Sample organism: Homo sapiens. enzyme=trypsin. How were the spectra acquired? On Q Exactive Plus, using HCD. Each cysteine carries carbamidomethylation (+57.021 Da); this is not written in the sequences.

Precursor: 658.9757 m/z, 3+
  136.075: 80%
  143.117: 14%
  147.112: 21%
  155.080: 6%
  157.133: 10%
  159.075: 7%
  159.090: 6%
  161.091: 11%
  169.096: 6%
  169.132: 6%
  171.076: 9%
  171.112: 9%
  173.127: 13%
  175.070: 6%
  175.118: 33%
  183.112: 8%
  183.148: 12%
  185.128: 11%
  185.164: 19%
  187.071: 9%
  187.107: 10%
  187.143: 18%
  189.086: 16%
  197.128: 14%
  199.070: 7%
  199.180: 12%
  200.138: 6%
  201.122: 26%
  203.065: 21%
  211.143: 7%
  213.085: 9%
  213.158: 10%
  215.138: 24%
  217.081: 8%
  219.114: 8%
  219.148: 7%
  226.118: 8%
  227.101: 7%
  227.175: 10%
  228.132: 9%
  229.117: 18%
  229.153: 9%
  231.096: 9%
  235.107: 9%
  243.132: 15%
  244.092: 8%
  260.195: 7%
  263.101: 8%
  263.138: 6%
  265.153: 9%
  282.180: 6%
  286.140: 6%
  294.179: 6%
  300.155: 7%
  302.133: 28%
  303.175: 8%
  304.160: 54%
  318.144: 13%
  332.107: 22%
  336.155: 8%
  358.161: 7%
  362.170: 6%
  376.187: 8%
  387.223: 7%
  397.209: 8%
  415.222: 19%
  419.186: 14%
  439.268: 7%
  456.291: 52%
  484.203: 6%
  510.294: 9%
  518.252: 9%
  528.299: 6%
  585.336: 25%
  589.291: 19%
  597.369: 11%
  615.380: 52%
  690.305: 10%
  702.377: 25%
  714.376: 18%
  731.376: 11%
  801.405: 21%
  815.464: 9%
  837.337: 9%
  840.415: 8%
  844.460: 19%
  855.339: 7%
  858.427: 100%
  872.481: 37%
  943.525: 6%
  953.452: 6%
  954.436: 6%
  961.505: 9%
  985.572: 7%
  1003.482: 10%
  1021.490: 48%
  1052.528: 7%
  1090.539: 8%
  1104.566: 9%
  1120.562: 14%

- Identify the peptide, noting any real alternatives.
  TSFVDASM[Oxidation]VYGSEEPLAR 99%

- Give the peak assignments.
  175.118 → y1
456.291 → y4
585.336 → y5
714.376 → y6
801.405 → y7
858.427 → y8
1021.490 → y9
1120.562 → y10
189.086 → b2
336.155 → b3
439.268 → y4-NH3
840.415 → y8-H2O
1003.482 → y9-H2O
171.076 → b2-H2O
318.144 → b3-H2O
690.305 → b7-H2O
837.337 → b8-H2O
161.091 → a2
282.180 → int. PLA
286.140 → int. VDA
362.170 → int. FVD
136.075 → Imm-Y

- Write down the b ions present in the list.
  b2 and b3.

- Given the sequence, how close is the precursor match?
  That is an error of +0.6 ppm, since the calculated m/z is 658.9753.

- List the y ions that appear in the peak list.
  y1, y4, y5, y6, y7, y8, y9 and y10.